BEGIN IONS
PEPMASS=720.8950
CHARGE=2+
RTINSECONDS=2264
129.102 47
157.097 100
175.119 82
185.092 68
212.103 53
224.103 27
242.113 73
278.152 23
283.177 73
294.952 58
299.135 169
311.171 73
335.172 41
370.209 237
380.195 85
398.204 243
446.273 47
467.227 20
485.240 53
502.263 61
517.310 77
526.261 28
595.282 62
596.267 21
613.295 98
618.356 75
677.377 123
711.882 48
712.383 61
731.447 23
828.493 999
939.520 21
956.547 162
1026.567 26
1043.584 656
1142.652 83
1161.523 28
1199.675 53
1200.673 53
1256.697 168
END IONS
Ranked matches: {"SPGGVSQPLTASLAR": "almost certain, 99%"}
Calculated mass: 1439.7732 Da
Mass error: +1.5 ppm
From protein: Coiled-coil domain-containing protein 137 (CCDC137, Q6PK04)
Species: Homo sapiens
Neutral mass: 1439.775 Da
Residues the ladder does not order: S12-A14
Assigned peaks: 175.119: y1 +R; 446.273: y4 +SLA; 517.310: y5 +A; 618.356: y6 +T; 731.447: y7 +L; 828.493: y8 +P; 956.547: y9 +Q; 1043.584: y10 +S; 1142.652: y11 +V; 1199.675: y12 +G; 1256.697: y13 +G; 677.377: y14(2+) +P; 185.092: b2 +SP; 242.113: b3 +G; 299.135: b4 +G; 398.204: b5 +V; 485.240: b6 +S; 613.295: b7 +Q; 939.520: y9-17; 1026.567: y10-17; 224.103: b3-18; 380.195: b5-18; 467.227: b6-18; 595.282: b7-18; 596.267: b7-17; 157.097: a2; 370.209: a5; 711.882: prec-18(2+); 712.383: prec-17(2+); 212.103: internal PGG; 311.171: internal PGGV; 526.261: internal PGGVSQ; 1200.673: y12 13C

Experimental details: The analysed material came from Homo sapiens. The experiment used HCD for fragmentation.